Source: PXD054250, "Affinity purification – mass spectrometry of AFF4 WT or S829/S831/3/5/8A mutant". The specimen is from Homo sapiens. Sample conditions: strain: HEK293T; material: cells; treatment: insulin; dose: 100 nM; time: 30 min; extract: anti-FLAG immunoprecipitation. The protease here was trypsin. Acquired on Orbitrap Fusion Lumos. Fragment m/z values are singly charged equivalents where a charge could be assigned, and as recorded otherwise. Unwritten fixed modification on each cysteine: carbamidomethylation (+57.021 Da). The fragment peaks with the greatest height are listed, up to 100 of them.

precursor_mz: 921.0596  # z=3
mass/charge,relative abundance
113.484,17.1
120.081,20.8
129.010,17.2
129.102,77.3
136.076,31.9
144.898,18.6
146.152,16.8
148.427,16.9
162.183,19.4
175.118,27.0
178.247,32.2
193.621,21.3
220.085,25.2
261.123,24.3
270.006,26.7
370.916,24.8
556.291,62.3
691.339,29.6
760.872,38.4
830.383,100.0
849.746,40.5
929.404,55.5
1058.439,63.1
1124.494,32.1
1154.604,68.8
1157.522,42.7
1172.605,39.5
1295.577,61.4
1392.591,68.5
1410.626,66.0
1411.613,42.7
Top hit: YPESNRT(+79.97)PVKPSS(+79.97)VEEEDSFFR with an M+1 precursor [35%] / YPESNRT(+79.97)PVKPS(+79.97)SVEEEDSFFR with an M+1 precursor [25%] / YPES(+79.97)NRTPVKPSS(+79.97)VEEEDSFFR with an M+1 precursor [15%] / YPES(+79.97)NRTPVKPS(+79.97)SVEEEDSFFR with an M+1 precursor [10%]
Same sequence; the site is what is uncertain.
From protein: AF4/FMR2 family member 4 (AFF4, Q9UHB7)
Peak assignments (first sequence): {"imm(F)": 120.081, "imm(Y)": 136.076, "y1": 175.118, "b2": 261.123, "y4": 556.291, "b7-H3PO4": 830.383, "y7": 929.404, "y8": 1058.439, "b9": 1124.494, "b10-H3PO4": 1154.604, "y9": 1157.522, "y12-H3PO4": 1410.626}